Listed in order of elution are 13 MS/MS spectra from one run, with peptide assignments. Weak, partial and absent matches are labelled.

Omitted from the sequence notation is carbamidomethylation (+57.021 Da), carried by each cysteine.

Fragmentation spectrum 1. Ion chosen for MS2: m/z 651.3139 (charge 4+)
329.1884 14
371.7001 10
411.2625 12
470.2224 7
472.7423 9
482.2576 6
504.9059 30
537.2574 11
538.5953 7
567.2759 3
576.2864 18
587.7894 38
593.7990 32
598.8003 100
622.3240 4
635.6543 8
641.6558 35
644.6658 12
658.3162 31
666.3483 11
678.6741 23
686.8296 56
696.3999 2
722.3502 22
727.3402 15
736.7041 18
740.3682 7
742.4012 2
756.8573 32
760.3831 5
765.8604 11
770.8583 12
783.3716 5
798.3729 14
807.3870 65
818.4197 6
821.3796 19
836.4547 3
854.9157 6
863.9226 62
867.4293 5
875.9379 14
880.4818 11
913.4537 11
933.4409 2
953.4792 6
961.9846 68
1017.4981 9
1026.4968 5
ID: no peptide assigned

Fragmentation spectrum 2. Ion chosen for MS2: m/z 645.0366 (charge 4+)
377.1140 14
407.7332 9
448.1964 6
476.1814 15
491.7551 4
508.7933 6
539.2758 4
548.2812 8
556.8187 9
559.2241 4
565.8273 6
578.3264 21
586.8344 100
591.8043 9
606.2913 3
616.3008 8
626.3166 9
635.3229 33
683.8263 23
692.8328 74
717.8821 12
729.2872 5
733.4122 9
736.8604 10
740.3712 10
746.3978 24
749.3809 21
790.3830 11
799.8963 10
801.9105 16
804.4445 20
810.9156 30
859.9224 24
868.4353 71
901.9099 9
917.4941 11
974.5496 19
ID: unknown

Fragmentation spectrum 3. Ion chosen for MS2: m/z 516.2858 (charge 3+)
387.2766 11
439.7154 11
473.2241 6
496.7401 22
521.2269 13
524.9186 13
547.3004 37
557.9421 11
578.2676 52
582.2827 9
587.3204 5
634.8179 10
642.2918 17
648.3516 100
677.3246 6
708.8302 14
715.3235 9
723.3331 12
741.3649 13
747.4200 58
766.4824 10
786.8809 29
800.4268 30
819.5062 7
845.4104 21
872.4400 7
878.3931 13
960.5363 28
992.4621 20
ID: TKGNSVGGVVTCIVR
Probability: 0.90
Identified fragments:
387.2766 11 y3
439.7154 11 ?
473.2241 6 ?
496.7401 22 ?
521.2269 13 ?
524.9186 13 ?
547.3004 37 y4
557.9421 11 ?
578.2676 52 ?
582.2827 9 ?
587.3204 5 b6
634.8179 10 ?
642.2918 17 ?
648.3516 100 y5
677.3246 6 ?
708.8302 14 ?
715.3235 9 ?
723.3331 12 ?
741.3649 13 ?
747.4200 58 y6
766.4824 10 ?
786.8809 29 ?
800.4268 30 b9
819.5062 7 ?
845.4104 21 ?
872.4400 7 ?
878.3931 13 ?
960.5363 28 y9
992.4621 20 ?

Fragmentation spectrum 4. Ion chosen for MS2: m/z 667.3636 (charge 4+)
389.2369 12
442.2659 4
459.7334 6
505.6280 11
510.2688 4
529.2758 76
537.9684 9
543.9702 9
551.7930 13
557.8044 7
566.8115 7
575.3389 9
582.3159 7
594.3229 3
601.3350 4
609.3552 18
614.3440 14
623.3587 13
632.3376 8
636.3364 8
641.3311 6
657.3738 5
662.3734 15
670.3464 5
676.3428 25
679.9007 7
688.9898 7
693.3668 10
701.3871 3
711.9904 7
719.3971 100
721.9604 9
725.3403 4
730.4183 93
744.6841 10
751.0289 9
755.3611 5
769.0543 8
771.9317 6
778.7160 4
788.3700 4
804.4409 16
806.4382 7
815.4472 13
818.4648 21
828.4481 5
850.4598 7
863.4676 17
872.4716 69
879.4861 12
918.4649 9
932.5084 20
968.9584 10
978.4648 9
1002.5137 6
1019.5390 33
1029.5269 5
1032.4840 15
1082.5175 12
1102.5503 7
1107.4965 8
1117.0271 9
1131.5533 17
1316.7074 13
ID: no confident match

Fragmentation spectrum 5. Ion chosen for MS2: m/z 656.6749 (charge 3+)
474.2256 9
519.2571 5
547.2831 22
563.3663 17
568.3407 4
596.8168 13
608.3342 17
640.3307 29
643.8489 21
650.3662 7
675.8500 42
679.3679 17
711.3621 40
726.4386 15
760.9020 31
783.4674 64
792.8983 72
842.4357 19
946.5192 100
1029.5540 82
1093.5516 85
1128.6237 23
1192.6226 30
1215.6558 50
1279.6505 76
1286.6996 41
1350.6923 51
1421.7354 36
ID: VGQVYAASVM[Oxidation]YGYFLKR
Probability: 0.99
Identified fragments:
474.2256 9 ?
519.2571 5 ?
547.2831 22 b5
563.3663 17 y4
568.3407 4 ?
596.8168 13 y9++
608.3342 17 y10-CH4SO++
640.3307 29 y10++
643.8489 21 y11-CH4SO++
650.3662 7 ?
675.8500 42 y11++
679.3679 17 y12-CH4SO++
711.3621 40 y12++
726.4386 15 y5
760.9020 31 y13-CH4SO++
783.4674 64 ?
792.8983 72 y13++
842.4357 19 y14++
946.5192 100 y7
1029.5540 82 y8-CH4SO
1093.5516 85 y8
1128.6237 23 y9-CH4SO
1192.6226 30 y9
1215.6558 50 y10-CH4SO
1279.6505 76 y10
1286.6996 41 y11-CH4SO
1350.6923 51 y11
1421.7354 36 y12

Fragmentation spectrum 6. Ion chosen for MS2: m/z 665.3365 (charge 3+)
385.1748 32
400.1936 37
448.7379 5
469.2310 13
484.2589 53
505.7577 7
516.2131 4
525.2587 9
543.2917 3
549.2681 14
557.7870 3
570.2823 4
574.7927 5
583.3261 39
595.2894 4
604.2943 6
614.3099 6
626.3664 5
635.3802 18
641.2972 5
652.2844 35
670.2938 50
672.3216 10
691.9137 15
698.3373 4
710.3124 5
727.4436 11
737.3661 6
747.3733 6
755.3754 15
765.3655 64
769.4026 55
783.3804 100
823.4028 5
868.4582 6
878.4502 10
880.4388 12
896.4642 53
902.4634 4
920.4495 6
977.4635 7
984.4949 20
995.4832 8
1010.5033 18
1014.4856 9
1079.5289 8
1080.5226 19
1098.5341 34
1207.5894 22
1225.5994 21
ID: no peptide assigned

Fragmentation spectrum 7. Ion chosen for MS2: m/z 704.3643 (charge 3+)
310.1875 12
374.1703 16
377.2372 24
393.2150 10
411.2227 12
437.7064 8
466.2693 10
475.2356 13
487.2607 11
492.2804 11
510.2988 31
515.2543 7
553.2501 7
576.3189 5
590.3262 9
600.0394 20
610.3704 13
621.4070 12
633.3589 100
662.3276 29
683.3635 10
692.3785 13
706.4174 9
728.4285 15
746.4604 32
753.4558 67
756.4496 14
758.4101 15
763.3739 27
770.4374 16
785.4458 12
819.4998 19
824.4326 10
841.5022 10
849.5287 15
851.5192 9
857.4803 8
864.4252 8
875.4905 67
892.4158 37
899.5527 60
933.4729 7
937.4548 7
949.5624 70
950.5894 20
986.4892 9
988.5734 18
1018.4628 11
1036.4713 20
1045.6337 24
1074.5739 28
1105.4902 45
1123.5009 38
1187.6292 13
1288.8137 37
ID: RPSSSFTEGSSIEIPEFLK
Probability: 0.90
Identified fragments:
310.1875 12 ?
374.1703 16 int(PEF)
377.2372 24 ?
393.2150 10 ?
411.2227 12 ?
437.7064 8 b8-H2O++
466.2693 10 ?
475.2356 13 ?
487.2607 11 a5
492.2804 11 ?
510.2988 31 ?
515.2543 7 b5
553.2501 7 b11-H2O++
576.3189 5 ?
590.3262 9 ?
600.0394 20 ?
610.3704 13 ?
621.4070 12 ?
633.3589 100 y5
662.3276 29 b6
683.3635 10 ?
692.3785 13 ?
706.4174 9 ?
728.4285 15 y6-H2O
746.4604 32 ?
753.4558 67 ?
756.4496 14 ?
758.4101 15 ?
763.3739 27 b7
770.4374 16 ?
785.4458 12 ?
819.4998 19 ?
824.4326 10 ?
841.5022 10 ?
849.5287 15 ?
851.5192 9 ?
857.4803 8 y7-H2O
864.4252 8 a8
875.4905 67 y7
892.4158 37 b8
899.5527 60 ?
933.4729 7 ?
937.4548 7 ?
949.5624 70 ?
950.5894 20 ?
986.4892 9 ?
988.5734 18 y8
1018.4628 11 b10-H2O
1036.4713 20 b10
1045.6337 24 ?
1074.5739 28 ?
1105.4902 45 b11-H2O
1123.5009 38 b11
1187.6292 13 ?
1288.8137 37 ?

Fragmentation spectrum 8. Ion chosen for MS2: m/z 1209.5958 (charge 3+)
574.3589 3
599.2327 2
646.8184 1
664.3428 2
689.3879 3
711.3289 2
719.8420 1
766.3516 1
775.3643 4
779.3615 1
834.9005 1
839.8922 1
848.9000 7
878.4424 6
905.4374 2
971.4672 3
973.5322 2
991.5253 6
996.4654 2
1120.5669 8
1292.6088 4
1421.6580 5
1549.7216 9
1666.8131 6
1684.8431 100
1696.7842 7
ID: no peptide assigned

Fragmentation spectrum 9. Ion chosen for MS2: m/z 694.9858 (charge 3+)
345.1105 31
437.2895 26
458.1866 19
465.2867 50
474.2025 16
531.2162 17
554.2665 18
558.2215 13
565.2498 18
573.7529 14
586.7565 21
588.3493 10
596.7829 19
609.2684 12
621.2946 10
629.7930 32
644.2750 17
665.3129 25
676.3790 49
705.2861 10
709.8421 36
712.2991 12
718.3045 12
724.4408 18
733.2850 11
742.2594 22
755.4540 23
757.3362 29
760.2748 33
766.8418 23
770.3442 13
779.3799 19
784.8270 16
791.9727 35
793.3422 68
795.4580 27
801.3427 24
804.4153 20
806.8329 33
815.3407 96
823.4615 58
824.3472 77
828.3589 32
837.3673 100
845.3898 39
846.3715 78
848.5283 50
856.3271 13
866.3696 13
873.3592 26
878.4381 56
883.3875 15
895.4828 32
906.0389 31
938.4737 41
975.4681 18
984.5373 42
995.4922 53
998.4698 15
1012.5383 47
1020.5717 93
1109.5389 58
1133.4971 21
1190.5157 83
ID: no confident match

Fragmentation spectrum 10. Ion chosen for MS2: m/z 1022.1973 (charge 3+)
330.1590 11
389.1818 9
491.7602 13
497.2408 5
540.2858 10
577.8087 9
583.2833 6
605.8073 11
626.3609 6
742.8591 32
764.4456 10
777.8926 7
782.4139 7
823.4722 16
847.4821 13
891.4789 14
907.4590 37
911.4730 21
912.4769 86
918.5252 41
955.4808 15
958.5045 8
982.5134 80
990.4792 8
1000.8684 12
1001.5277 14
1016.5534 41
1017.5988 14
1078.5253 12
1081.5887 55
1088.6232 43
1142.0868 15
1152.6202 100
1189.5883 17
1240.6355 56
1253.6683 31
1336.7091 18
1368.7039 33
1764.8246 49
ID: SLEPQNLKELTSTAGEDVAVAM[Oxidation]NTFVKR
Probability: 0.90
Identified fragments:
330.1590 11 ?
389.1818 9 ?
491.7602 13 y8++
497.2408 5 ?
540.2858 10 ?
577.8087 9 ?
583.2833 6 ?
605.8073 11 ?
626.3609 6 ?
742.8591 32 ?
764.4456 10 y6
777.8926 7 ?
782.4139 7 b7
823.4722 16 ?
847.4821 13 y7-CH4SO
891.4789 14 ?
907.4590 37 b17++
911.4730 21 y7
912.4769 86 y25+++
918.5252 41 ?
955.4808 15 y26+++
958.5045 8 ?
982.5134 80 y8
990.4792 8 ?
1000.8684 12 ?
1001.5277 14 ?
1016.5534 41 ?
1017.5988 14 ?
1078.5253 12 ?
1081.5887 55 y9
1088.6232 43 y10-CH4SO
1142.0868 15 y21++
1152.6202 100 b10
1189.5883 17 ?
1240.6355 56 ?
1253.6683 31 b11
1336.7091 18 ?
1368.7039 33 ?
1764.8246 49 ?

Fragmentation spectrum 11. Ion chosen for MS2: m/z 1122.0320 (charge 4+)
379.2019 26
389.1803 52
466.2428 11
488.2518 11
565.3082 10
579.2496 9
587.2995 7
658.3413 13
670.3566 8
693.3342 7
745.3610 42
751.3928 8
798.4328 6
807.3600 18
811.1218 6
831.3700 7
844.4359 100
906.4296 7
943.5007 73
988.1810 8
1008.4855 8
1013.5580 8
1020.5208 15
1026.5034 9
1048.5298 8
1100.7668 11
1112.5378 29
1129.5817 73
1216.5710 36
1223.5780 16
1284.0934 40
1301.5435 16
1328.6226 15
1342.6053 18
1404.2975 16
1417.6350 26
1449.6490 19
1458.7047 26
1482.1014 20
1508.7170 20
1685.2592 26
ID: no peptide assigned

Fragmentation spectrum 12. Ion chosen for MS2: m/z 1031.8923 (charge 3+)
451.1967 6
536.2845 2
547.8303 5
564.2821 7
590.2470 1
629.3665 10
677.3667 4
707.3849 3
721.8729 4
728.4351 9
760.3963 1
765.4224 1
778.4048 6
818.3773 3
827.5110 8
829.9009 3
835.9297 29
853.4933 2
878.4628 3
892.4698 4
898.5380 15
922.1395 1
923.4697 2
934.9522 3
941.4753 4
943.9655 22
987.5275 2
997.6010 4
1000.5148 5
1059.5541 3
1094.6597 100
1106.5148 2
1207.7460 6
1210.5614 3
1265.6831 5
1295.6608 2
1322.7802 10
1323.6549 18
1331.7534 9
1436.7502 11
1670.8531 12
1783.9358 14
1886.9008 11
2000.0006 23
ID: TDPHILTYKPESFELDIPVAVVGTGLGPK
Probability: 0.99
Identified fragments:
451.1967 6 b4
536.2845 2 a5
547.8303 5 y12++
564.2821 7 b5
590.2470 1 int(PESFE)
629.3665 10 y7
677.3667 4 b6
707.3849 3 ?
721.8729 4 ?
728.4351 9 y8
760.3963 1 b7-H2O
765.4224 1 ?
778.4048 6 b7
818.3773 3 ?
827.5110 8 y9
829.9009 3 b14++
835.9297 29 ?
853.4933 2 ?
878.4628 3 ?
892.4698 4 ?
898.5380 15 y10
922.1395 1 ?
923.4697 2 b8-H2O
934.9522 3 b16-H2O++
941.4753 4 b8
943.9655 22 b16++
987.5275 2 ?
997.6010 4 y11
1000.5148 5 b17++
1059.5541 3 ?
1094.6597 100 y12
1106.5148 2 ?
1207.7460 6 y13
1210.5614 3 ?
1265.6831 5 y24++
1295.6608 2 b11
1322.7802 10 y14
1323.6549 18 ?
1331.7534 9 ?
1436.7502 11 ?
1670.8531 12 ?
1783.9358 14 ?
1886.9008 11 b16
2000.0006 23 b17

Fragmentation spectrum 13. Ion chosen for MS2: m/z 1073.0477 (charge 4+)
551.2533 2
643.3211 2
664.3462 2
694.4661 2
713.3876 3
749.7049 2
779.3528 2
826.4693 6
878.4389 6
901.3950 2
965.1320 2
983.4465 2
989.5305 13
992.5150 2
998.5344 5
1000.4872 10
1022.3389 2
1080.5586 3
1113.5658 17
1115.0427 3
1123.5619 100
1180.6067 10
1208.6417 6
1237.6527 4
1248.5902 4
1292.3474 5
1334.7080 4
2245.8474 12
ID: no reliable match

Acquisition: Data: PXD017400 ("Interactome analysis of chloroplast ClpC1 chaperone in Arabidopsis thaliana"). The sample derives from Arabidopsis thaliana. Strep-Tactin XT affinity purification, SDS-PAGE, 6 gel slices per lane, in-gel trypsin digestion, nanoLC C18 100 min gradient, Q Exactive data-dependent MS/MS. Experimental condition: material: rosette leaf, StrepTactin affinity eluate. Protease used: trypsin. Source instrument: Q Exactive.